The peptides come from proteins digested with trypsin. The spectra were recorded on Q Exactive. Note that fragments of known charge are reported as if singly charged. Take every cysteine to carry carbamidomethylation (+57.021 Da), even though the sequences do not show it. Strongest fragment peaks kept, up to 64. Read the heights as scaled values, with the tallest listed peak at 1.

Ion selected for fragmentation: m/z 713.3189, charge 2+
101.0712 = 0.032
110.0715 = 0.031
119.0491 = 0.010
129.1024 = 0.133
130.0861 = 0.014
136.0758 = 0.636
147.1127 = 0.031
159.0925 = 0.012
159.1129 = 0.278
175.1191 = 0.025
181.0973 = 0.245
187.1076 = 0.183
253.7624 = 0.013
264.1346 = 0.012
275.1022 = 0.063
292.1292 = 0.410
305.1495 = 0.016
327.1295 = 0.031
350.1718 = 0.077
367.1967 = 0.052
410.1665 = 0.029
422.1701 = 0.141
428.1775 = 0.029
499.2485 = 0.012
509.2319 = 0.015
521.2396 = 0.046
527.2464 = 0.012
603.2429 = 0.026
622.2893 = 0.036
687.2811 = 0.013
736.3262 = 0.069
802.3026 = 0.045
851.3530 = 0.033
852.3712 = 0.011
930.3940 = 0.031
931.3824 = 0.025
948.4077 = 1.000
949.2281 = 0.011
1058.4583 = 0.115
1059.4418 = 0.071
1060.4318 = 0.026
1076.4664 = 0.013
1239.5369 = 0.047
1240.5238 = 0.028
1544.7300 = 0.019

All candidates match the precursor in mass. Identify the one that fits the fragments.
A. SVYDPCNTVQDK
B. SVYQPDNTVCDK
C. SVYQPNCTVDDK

SVYQPDNTVCDK, option B.

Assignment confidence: confident
Annotation:
- immonium Q, 101.0712
- y1-H2O, 129.1024
- y1-NH3, 130.0861
- immonium Y, 136.0758
- y1, 147.1127
- a2, 159.1129
- b2, 187.1076
- internal-YQ-CO, 264.1346
- internal-YQ, 292.1292
- internal-PDN, 327.1295
- b3, 350.1718
- y3, 422.1701
- internal-PDNT, 428.1775
- y4, 521.2396
- internal-PDNTV, 527.2464
- y5, 622.2893
- internal-PDNTVC, 687.2811
- y6, 736.3262
- y7, 851.3530
- y8-H2O, 930.3940
- y8-NH3, 931.3824
- y8, 948.4077
- y9-H2O, 1058.4583
- y9-NH3, 1059.4418
- y9, 1076.4664
- y10, 1239.5369